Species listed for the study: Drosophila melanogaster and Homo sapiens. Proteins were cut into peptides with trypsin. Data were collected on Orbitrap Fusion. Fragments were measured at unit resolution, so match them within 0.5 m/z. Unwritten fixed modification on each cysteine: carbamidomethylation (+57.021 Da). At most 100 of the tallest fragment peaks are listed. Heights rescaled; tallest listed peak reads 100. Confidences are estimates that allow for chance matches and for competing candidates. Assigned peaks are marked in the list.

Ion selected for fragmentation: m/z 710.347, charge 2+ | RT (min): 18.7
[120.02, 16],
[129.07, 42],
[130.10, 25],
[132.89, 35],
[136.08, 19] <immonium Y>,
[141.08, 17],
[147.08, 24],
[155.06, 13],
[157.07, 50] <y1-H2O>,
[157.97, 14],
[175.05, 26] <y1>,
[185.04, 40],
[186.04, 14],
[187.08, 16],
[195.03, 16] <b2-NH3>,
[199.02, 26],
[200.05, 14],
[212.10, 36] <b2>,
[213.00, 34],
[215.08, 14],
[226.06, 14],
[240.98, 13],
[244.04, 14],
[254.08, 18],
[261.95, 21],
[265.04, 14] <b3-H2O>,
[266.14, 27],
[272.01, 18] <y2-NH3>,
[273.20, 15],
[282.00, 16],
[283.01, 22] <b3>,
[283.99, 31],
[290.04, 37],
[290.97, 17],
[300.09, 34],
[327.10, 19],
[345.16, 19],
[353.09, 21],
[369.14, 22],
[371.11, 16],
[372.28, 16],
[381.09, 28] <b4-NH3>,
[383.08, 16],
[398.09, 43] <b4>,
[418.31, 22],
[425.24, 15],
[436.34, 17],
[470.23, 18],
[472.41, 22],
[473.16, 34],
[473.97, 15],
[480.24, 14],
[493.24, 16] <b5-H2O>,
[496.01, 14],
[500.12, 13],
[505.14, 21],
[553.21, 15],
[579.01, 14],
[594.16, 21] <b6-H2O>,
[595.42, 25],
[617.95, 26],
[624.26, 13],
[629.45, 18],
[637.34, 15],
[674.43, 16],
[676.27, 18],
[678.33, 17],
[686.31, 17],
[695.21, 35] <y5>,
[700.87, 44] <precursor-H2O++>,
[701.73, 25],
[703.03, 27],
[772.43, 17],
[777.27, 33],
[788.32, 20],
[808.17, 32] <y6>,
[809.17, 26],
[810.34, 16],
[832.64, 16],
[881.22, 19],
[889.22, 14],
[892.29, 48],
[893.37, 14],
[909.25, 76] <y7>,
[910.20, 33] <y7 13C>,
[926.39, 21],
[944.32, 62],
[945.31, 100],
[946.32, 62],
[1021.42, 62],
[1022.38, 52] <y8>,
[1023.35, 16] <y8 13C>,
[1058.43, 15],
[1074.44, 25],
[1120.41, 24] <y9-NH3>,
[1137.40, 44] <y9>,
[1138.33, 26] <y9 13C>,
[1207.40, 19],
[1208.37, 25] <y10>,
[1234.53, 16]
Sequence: NPADITLNEYNR (firm)
Modifications: none | Molecular formula: C60H94N18O22 | Theoretical neutral mass: 1418.6790 Da | Bonds covered: 7 of 11 | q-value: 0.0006 | Protein match: Transcription factor HNF-4 homolog (Hnf4, P49866) | Species: Drosophila melanogaster | Observed mass: 1418.679 Da | Stretches of unproven order: N1-P2, N8-N11